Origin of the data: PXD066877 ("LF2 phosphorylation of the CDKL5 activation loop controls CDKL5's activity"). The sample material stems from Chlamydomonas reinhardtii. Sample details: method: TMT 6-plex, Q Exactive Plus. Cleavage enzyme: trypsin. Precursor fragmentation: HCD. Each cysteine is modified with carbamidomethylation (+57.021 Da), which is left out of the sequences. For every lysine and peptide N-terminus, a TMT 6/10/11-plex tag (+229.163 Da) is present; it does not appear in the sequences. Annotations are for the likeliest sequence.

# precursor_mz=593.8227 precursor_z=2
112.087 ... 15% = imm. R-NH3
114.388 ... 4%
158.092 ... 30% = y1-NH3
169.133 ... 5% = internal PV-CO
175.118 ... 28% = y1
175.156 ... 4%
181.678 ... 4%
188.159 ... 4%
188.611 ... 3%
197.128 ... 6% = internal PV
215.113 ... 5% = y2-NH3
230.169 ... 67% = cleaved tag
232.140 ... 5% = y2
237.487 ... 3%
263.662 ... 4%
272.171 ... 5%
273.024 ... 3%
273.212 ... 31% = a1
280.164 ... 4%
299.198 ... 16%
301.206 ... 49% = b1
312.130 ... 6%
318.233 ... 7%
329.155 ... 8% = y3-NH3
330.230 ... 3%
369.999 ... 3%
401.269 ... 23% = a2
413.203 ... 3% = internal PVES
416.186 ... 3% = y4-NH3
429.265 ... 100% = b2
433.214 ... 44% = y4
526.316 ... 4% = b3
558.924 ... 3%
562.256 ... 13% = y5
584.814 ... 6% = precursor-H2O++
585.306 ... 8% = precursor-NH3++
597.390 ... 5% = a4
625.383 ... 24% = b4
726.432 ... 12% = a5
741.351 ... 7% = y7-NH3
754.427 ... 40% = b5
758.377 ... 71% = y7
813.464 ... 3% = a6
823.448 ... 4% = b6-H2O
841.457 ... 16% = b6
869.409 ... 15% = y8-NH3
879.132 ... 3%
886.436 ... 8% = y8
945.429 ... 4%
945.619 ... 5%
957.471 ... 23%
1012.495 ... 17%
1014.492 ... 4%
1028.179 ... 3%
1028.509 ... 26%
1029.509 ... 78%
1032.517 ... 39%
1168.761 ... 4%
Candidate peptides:
1. AQPVESNGR | near certain
PTMs: only the fixed ones | Theoretical neutral mass: 1185.6305 Da | Matched intensity: 70% | Source protein: Calpain catalytic domain-containing protein (CHLRE_17g728300v5, A0A2K3CQR8) | Order taken from the database: none